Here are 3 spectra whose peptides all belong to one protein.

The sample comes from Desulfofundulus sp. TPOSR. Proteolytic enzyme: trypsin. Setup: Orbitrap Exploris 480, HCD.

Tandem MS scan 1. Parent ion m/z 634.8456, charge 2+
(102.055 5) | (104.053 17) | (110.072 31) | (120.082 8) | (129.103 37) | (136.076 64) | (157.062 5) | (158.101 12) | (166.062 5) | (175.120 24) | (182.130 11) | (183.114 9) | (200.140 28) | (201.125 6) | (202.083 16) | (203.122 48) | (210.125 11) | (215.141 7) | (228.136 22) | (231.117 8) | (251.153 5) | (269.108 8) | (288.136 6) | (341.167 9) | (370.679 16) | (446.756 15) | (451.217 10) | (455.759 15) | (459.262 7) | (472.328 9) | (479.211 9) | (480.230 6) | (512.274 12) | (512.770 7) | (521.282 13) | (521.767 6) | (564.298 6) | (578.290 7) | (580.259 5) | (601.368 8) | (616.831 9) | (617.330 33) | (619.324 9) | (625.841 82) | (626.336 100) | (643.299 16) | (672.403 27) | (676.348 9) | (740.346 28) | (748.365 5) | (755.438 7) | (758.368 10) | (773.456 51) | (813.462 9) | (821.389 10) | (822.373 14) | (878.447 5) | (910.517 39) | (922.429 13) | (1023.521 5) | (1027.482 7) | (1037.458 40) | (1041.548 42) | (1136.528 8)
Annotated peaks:
175.120 → y1 +R
472.328 → y4 +ILA
601.368 → y5 +E
672.403 → y6 +A
773.456 → y7 +T
910.517 → y8 +H
455.759 → y8++
1041.548 → y9 +M
521.282 → y9++
228.136 → b2 +QV
1023.521 → b9
512.274 → b9++
755.438 → y7-H2O
446.756 → y8-H2O++
512.770 → y9-NH3++
210.125 → b2-H2O
341.167 → b3-H2O
479.211 → b4-NH3
580.259 → b5-NH3
200.140 → a2
625.841 → prec-H2O++
626.336 → prec-NH3++
203.122 → int. VM-CO
231.117 → int. VM
269.108 → int. MH
102.055 → immonium E
104.053 → immonium M
110.072 → immonium H
What it could be:
1) QVMHTAEILAR [high]

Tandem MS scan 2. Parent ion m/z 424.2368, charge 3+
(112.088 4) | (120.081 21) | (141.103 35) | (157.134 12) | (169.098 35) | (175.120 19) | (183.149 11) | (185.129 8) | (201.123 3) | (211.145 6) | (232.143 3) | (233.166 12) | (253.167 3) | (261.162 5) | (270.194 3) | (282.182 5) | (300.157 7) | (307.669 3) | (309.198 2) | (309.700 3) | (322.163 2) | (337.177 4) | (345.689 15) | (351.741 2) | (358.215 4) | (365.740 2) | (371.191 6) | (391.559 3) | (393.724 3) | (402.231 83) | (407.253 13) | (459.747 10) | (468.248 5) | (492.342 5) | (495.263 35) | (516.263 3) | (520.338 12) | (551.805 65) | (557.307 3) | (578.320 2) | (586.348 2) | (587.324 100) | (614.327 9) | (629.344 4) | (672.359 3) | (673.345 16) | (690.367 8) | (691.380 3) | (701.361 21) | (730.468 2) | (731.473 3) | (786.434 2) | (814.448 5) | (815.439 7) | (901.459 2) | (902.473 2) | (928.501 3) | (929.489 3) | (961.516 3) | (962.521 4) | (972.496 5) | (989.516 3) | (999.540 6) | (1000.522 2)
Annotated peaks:
175.120 → y1 +R
690.367 → y5
345.689 → y5++
402.231 → y6++ +I
459.747 → y7++ +D
989.516 → y8 +A
495.263 → y8++
551.805 → y9++ +I
587.324 → y10++ +A
169.098 → b2 +PA
282.182 → b3 +I
468.248 → b5 +AD
672.359 → y5-H2O
673.345 → y5-NH3
337.177 → y5-NH3++
786.434 → y6-NH3
901.459 → y7-NH3
972.496 → y8-NH3
578.320 → y10-H2O++
141.103 → a2
157.134 → int. AI-CO
183.149 → int. IP-CO
185.129 → int. AI
211.145 → int. IP
300.157 → int. IAD
358.215 → int. IPF
371.191 → int. AIAD
112.088 → immonium R-NH3
120.081 → immonium F
What it could be:
1) PAIADIPFRDR [high]

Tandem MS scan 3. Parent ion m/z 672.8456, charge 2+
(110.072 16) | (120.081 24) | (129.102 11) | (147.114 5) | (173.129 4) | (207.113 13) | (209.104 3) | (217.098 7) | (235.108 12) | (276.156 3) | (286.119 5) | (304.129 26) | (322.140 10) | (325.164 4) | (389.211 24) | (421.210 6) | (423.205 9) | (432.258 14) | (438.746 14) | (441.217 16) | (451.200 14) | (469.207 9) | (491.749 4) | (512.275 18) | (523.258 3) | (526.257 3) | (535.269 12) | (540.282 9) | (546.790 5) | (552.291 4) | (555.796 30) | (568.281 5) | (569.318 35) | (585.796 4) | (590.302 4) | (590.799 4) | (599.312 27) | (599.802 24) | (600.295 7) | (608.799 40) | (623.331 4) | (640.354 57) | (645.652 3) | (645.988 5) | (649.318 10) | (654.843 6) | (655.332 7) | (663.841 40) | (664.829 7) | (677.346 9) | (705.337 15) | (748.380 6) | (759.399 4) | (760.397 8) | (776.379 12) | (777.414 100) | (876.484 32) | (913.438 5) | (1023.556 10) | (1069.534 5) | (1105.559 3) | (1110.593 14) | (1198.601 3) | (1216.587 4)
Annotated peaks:
147.114 → y1 +K
276.156 → y2 +E
432.258 → y3 +R
569.318 → y4 +H
640.354 → y5 +A
777.414 → y6 +H
389.211 → y6++
876.484 → y7 +V
438.746 → y7++
1023.556 → y8 +F
512.275 → y8++
1110.593 → y9 +S
555.796 → y9++
599.312 → y10++ +S
235.108 → b2 +FS
322.140 → b3 +S
469.207 → b4 +F
568.281 → b5 +V
705.337 → b6 +H
776.379 → b7 +A
913.438 → b8 +H
1069.534 → b9 +R
535.269 → b9++
129.102 → y1-H2O
552.291 → y4-NH3
623.331 → y5-NH3
759.399 → y6-H2O
760.397 → y6-NH3
546.790 → y9-H2O++
590.302 → y10-H2O++
590.799 → y10-NH3++
217.098 → b2-H2O
304.129 → b3-H2O
451.200 → b4-H2O
207.113 → a2
441.217 → a4
540.282 → a5
677.346 → a6
748.380 → a7
663.841 → prec-H2O++
209.104 → int. HA
421.210 → int. SSFV
110.072 → immonium H
120.081 → immonium F
What it could be:
1) FSSFVHAHREK [high]

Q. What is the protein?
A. Iron-sulfur cluster-binding protein (SAMN02745219_00336, A0A1M6B7J8, Desulfofundulus thermosubterraneus).

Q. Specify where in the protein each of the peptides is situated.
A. PAIADIPFRDR (449-459), FSSFVHAHREK (583-593), QVMHTAEILAR (700-710).

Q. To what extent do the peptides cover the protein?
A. Coverage: 33 of 718 residues, 5%.